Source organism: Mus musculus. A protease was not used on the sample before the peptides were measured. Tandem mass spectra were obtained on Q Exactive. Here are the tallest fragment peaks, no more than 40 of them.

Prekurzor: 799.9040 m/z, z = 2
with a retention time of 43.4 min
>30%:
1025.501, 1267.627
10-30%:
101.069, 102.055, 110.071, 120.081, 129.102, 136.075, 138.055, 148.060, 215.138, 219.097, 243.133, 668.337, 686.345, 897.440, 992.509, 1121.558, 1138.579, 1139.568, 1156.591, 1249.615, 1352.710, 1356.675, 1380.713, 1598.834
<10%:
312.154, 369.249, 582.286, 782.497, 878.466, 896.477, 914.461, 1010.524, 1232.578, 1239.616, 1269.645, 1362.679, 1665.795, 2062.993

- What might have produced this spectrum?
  {"ELSAERPLNEQIAE": 0.99}

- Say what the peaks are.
  - a1, 102.055
- y1, 148.060
- a2, 215.138
- y2, 219.097
- b2, 243.133
- b3-H2O, 312.154
- internal-PLNEQ, 582.286
- b6-H2O, 668.337
- b6, 686.345
- b8-H2O, 878.466
- b8, 896.477
- b9-H2O, 992.509
- b9, 1010.524
- b10-H2O, 1121.558
- b10, 1139.568
- b11-H2O, 1249.615
- b11, 1267.627
- y11, 1269.645
- a12, 1352.710
- y12, 1356.675
- b12-H2O, 1362.679
- b12, 1380.713

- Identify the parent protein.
  Secretogranin-3 (Scg3, P47867), residues 38 to 51.

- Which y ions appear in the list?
  y1, y2, y11 and y12.

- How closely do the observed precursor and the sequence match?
  Calc. m/z 799.9047, error -0.8 ppm.